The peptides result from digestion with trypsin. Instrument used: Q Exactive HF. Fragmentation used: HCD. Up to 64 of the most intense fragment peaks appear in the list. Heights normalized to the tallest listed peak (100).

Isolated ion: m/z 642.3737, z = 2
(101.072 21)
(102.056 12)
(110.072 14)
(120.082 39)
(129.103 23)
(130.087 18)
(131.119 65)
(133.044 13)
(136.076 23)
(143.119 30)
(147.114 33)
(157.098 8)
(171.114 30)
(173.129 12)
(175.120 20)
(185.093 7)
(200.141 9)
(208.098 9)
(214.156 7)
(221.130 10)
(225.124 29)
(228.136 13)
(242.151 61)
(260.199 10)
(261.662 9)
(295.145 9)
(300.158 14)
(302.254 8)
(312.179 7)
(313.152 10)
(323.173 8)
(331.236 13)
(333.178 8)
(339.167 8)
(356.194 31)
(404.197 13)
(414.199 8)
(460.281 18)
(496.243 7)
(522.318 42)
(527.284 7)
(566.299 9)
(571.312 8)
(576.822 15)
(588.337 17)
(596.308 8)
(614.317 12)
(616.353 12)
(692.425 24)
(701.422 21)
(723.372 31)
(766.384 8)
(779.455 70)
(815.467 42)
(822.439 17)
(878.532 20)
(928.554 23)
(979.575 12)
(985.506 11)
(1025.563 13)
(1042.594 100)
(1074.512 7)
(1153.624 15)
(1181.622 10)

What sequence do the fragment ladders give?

Neutral precursor mass: 1282.733 Da, from m/z 642.3737 at charge 2+.

Reading the y ions from the C-terminus, with water plus a proton (19.018) as the start:
y1 147.114: +128.096 = K
y2 260.199: +113.085 = L/I
y3 331.236: +71.037 = A
y4 460.281: +129.045 = E
y5 588.337: +128.056 = Q
y6 701.422: +113.085 = L/I
y7 815.467: +114.045 = N
y8 928.554: +113.087 = L/I
y9 1042.594: +114.040 = N
Delta (MH+ - last y): 241.15 = a gap, perhaps L/I + Q

b series from the N-terminal end, starting value H+ (1.007):
b2 242.151: +241.144 = a gap, perhaps L/I + Q
b3 356.194: +114.043 = N

Reading, N- to C-terminus: <gap 241.144>NLNLQEALK (unresolved stretches are given as masses). Mass does not tell L from I, so L stands for either.

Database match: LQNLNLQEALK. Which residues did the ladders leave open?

241.144: LQ, 241.143 by calculation
Its calculated mass is 1282.725 Da, and the precursor gives 1282.733.

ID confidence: high, 99%
Identified fragments: 101.072 (imm Q), 102.056 (imm E), 129.103 (y1-H2O), 130.087 (y1-NH3), 147.114 (y1), 214.156 (a2), 225.124 (b2-NH3), 242.151 (b2), 260.199 (y2), 331.236 (y3), 339.167 (b3-NH3), 356.194 (b3), 460.281 (y4), 566.299 (b5-NH3), 571.312 (y5-NH3), 576.822 (y10-H2O^2), 588.337 (y5), 701.422 (y6), 815.467 (y7), 928.554 (y8), 1025.563 (y9-NH3), 1042.594 (y9), 1153.624 (y10-NH3)